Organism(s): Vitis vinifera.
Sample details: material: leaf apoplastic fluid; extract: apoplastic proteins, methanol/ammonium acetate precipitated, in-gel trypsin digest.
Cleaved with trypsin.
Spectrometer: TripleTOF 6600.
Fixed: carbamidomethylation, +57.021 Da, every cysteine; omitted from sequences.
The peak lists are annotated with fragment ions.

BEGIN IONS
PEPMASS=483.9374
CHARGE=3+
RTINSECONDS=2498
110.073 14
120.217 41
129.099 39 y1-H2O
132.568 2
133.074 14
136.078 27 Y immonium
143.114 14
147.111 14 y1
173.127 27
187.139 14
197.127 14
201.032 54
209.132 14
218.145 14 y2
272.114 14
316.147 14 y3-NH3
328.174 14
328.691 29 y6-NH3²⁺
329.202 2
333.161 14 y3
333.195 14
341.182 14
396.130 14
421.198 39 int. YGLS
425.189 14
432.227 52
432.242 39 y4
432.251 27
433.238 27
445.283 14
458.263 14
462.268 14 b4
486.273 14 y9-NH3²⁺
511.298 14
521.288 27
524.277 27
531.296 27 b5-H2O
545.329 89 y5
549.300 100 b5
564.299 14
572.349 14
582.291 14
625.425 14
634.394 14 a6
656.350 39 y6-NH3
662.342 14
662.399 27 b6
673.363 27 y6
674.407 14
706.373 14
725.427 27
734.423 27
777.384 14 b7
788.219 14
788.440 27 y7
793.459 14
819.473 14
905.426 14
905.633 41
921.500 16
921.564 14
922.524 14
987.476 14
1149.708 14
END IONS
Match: KYGLSIDQLVDAK - 99%
Molecular formula: C65H108N16O21; Explained intensity: 43%; Cleavages seen: 9 of 12; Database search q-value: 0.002; Residues whose order the peaks leave open: K1-L4